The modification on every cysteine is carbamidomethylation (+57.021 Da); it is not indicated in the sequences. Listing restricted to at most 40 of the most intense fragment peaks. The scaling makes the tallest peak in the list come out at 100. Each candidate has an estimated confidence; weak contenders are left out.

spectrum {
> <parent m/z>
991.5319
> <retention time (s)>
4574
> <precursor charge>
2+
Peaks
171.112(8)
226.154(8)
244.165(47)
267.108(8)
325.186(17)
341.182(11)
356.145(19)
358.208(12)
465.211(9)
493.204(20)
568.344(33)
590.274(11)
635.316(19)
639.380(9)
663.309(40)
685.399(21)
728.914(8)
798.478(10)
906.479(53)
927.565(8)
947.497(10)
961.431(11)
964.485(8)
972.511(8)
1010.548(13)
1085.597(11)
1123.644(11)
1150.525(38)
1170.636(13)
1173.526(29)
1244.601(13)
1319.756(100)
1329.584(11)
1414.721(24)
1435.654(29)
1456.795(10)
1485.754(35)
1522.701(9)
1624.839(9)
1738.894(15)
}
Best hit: VAPEEHPVLLT[+27.9949]EAPLNPK (85%)
Modified residues: formylation on T11 | Chemical formula: C90H144N22O28 | Monoisotopic mass: 1981.0520 Da | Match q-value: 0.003 | Precursor neutral mass: 1981.049 Da | Order taken from the database: V1-A2, P3-E5, P7-V8, T11-E12, P14-L15, P17-K18
Assignments: 171.112 b2, 226.154 y2-H2O, 244.165 y2, 267.108 int(EH), 325.186 int(PLN), 341.182 y3-NH3, 356.145 int(PEE), 358.208 y3, 493.204 int(PEEH), 568.344 y5, 635.316 a6, 639.380 y6, 663.309 b6, 728.914 y13(2+), 906.479 y16(2+), 972.511 b9, 1010.548 y9, 1085.597 b10, 1123.644 y10, 1319.756 y12, 1414.721 b13, 1624.839 b15, 1738.894 b16

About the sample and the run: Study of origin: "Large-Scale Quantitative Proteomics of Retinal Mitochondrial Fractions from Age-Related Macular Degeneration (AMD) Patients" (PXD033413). The sample analysed here came from Homo sapiens. Enzyme used for proteolysis: trypsin. For these measurements the instrument was Orbitrap Fusion Lumos.